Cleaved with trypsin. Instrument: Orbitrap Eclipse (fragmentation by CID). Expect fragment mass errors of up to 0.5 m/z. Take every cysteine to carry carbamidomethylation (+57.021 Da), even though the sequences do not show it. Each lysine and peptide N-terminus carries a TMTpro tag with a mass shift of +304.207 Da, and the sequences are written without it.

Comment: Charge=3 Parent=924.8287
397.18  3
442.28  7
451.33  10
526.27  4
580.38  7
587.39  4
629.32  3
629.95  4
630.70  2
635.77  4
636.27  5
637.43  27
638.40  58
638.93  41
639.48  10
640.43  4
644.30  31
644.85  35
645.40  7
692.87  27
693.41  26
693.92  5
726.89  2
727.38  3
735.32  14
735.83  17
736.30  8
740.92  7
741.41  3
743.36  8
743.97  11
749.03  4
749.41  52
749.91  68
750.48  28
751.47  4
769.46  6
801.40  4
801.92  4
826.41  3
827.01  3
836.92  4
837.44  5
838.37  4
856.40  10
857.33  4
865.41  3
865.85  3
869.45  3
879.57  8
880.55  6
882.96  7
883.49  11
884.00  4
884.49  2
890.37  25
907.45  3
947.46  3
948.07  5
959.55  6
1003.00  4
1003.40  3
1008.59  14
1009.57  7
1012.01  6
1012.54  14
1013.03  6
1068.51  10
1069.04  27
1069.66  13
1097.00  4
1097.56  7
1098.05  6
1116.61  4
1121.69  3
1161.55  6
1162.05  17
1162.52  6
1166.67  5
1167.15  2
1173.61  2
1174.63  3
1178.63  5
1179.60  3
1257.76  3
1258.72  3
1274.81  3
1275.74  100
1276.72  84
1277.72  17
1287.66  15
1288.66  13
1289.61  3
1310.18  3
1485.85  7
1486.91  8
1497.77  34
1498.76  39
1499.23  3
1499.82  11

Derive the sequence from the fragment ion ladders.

Precursor m/z 924.8287, charge 3+, neutral mass 2771.464 Da.

With water plus a proton (19.018) as the starting point, the y ladder from the C-terminus reads:
y1 451.33: +432.31 = K(+304.21)
y2 580.38: +129.05 = E
y3 637.43: +57.05 = G
y4 750.48: +113.05 = L/I
y5 879.57: +129.09 = E
y6 1008.59: +129.02 = E
y7 1121.69: +113.10 = L/I
y8 1178.63: +56.94 = G
y9 1275.74: +97.11 = P
y11 1485.85: +210.11 = a gap consistent with L/I + P
Step from the last y ion to MH+: 1286.62 = a stretch that the mass alone does not identify

Here is the b series, read from the N-terminus and starting from a proton (1.007):
b1 442.28: +441.27 = H with the terminal +304.21
b 769.46: +327.18 = a stretch that the mass alone does not identify
b 856.40: +86.94 = S
b 1116.61: +260.21 = a gap consistent with E + M, or F + L/I, or L/I + M(+15.99), or P + Y
b 1173.61: +57.00 = G
b 1287.66: +114.05 = N
b 1497.77: +210.11 = a gap consistent with L/I + P

These steps get as far as H[327.18 Da]S[260.21 Da]GN[210.11 Da]PGLEELGEK, leaving the gaps open. L = Leu or Ile.

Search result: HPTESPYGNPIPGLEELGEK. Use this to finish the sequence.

Gap 327.18 -> PTE (327.143)
Gap 260.21 -> PY (260.116)
Gap 210.11 -> PI (210.137)
The whole peptide comes to 2771.463 Da, against 2771.464 measured.

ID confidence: confident
Labelled peaks: [(1275.74, "y9"), (1276.72, "y9 13C"), (638.40, "y9^2"), (749.41, "b11^2"), (1498.76, "b11 13C"), (1497.77, "b11"), (644.30, "b9^2"), (750.48, "y4"), (1069.04, "b17^2"), (692.87, "b10^2"), (637.43, "y3"), (1162.05, "b19^2"), (1287.66, "b9"), (1008.59, "y6"), (1288.66, "b9 13C"), (856.40, "b5"), (451.33, "y1"), (1486.91, "y11 13C"), (879.57, "y5"), (1009.57, "y6 13C"), (1485.85, "y11"), (882.96, "b14^2"), (580.38, "y2"), (442.28, "b1"), (1012.01, "b16^2"), (769.46, "b4"), (1178.63, "y8"), (857.33, "b5 13C"), (1116.61, "b7"), (1258.72, "y9-17"), (1257.76, "y9-18"), (1179.60, "y8 13C"), (826.41, "b13^2"), (1121.69, "y7"), (1173.61, "b8")]